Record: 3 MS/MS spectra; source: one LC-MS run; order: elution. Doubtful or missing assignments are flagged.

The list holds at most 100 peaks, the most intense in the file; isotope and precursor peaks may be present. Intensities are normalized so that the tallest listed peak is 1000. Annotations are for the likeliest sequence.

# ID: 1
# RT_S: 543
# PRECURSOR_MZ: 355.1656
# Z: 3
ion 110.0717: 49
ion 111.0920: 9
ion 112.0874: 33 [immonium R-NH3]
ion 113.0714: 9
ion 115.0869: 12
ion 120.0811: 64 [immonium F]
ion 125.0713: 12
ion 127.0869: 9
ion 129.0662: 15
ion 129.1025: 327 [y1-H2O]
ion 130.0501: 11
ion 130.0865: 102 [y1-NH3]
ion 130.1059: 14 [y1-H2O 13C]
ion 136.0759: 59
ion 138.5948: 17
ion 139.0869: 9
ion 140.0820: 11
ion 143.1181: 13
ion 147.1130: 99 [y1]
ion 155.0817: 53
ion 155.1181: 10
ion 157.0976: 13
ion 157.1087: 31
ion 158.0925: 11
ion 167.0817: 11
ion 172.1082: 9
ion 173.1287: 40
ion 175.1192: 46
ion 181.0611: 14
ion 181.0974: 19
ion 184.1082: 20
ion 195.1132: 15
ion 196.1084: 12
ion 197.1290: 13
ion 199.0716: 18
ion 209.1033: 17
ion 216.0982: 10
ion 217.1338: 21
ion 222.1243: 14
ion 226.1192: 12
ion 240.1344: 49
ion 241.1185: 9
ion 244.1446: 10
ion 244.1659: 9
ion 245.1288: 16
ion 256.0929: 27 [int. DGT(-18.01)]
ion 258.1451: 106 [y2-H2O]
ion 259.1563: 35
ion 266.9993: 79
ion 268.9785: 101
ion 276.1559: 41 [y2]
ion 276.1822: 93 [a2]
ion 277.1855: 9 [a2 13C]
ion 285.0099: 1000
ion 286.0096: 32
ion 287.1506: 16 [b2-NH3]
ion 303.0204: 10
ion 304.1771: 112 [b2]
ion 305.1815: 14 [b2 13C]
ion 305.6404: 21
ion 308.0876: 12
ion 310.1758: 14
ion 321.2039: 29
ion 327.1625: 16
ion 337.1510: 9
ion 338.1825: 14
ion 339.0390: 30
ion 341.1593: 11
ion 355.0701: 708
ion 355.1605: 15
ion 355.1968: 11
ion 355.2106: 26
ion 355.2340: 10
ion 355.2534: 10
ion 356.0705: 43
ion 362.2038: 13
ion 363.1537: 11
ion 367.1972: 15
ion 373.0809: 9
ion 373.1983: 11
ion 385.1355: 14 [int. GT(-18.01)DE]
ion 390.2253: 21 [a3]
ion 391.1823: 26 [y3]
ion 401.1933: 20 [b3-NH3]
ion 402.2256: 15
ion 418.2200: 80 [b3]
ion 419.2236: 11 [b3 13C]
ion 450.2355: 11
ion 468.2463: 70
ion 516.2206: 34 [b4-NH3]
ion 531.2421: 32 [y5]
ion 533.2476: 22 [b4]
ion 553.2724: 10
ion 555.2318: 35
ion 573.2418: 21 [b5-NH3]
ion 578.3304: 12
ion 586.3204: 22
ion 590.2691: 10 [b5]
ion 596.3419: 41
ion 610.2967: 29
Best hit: RFNDGT(-18.01)DEK, moderate, 75%; alternatively RFNDGTD(-18.01)EK, very weak, 5%
Positional isomers that this scan does not fully resolve.
Observed mass: 1062.475 Da

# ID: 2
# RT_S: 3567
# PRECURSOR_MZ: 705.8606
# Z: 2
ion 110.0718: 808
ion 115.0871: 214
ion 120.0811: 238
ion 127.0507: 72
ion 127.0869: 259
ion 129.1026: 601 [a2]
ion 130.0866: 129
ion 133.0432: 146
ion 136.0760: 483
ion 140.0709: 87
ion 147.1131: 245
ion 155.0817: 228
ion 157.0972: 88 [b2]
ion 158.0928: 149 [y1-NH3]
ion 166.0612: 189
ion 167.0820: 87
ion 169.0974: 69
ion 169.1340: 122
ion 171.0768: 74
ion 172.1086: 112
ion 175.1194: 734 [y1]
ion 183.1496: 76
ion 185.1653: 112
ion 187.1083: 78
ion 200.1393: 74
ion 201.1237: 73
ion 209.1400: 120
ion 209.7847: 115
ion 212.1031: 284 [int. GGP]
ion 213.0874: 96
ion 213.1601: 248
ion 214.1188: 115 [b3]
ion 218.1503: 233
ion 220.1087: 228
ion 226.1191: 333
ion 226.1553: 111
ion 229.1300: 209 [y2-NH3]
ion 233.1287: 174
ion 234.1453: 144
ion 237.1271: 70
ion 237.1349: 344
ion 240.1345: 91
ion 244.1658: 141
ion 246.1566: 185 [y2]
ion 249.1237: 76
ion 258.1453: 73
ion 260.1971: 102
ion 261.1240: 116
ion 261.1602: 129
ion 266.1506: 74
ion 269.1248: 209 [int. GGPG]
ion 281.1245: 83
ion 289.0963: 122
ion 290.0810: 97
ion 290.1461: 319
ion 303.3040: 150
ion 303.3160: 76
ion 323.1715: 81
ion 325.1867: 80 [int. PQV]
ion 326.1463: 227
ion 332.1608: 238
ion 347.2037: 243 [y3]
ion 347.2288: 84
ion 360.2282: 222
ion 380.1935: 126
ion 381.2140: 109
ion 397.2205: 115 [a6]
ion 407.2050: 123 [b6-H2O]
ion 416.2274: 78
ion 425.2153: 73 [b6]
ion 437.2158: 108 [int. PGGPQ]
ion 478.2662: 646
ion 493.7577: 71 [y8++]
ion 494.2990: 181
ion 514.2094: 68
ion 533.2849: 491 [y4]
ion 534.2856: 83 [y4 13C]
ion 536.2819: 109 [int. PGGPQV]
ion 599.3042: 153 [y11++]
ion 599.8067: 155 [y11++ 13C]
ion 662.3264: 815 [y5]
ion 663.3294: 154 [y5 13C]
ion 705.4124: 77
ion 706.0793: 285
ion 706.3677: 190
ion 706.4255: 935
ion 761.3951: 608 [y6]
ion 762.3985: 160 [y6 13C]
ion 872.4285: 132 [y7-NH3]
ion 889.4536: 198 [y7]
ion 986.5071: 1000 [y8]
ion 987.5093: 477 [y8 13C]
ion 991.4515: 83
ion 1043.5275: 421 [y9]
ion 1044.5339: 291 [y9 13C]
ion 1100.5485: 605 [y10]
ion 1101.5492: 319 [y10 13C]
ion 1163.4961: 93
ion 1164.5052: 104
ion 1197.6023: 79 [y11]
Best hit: VGGPGGPQVEWTAR, very strong, 99%
Modified residues: none; Bonds covered: 12 of 13; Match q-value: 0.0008; Observed mass: 1409.707 Da; Termini: one end was not made by the enzyme

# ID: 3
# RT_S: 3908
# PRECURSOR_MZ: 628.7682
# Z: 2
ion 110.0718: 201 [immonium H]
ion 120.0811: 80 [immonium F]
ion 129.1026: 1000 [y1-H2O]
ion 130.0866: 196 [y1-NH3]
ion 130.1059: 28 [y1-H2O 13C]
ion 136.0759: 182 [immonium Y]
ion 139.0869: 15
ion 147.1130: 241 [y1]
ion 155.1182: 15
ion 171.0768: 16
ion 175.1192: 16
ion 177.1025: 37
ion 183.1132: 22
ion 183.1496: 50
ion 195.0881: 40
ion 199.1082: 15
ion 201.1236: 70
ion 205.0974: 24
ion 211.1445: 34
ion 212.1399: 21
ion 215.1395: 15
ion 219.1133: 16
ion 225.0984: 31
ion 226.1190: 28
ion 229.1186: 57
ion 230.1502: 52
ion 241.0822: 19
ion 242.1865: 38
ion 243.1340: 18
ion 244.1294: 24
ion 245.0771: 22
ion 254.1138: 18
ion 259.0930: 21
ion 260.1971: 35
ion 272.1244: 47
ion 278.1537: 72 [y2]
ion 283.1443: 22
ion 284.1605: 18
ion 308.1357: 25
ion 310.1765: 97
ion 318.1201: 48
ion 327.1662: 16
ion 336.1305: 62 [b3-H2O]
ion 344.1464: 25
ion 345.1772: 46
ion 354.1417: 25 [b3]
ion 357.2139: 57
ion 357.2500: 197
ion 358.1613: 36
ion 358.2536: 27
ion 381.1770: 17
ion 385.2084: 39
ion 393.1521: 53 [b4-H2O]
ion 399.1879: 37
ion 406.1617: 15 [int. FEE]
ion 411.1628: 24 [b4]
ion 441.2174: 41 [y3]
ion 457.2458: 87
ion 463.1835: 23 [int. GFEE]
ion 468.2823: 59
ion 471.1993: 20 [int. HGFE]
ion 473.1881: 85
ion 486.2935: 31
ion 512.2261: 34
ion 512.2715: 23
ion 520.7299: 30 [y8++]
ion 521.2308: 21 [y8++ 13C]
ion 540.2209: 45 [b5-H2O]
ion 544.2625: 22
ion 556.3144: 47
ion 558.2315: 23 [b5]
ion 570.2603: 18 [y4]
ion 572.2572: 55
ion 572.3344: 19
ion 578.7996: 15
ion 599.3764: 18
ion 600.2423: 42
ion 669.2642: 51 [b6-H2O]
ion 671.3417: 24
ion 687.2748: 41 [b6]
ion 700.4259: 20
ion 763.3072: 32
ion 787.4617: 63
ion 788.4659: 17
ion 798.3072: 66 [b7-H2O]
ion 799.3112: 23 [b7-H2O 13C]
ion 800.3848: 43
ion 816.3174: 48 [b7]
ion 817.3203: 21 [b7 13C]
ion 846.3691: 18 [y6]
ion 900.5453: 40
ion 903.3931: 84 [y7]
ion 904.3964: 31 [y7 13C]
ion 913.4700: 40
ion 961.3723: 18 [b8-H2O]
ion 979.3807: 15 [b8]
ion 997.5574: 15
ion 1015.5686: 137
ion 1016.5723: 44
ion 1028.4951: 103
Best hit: ESHGFEEYMK, very strong, 99%
Modified residues: none; Bonds covered: 8 of 9; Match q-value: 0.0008; Observed mass: 1255.522 Da; Termini: one end was not made by the enzyme

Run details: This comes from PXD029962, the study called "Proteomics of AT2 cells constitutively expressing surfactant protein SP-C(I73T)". Biological source: Mus musculus. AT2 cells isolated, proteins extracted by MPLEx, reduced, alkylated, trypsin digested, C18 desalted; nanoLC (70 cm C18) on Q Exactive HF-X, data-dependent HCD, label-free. Conditions of this sample: strain: C57BL/6J; material: isolated lung alveolar type 2 cells; genotype: Sftpc I73T knock-in (I73T/CreERT). Digestion of the proteins employed trypsin. For these spectra the fragmentation method was HCD.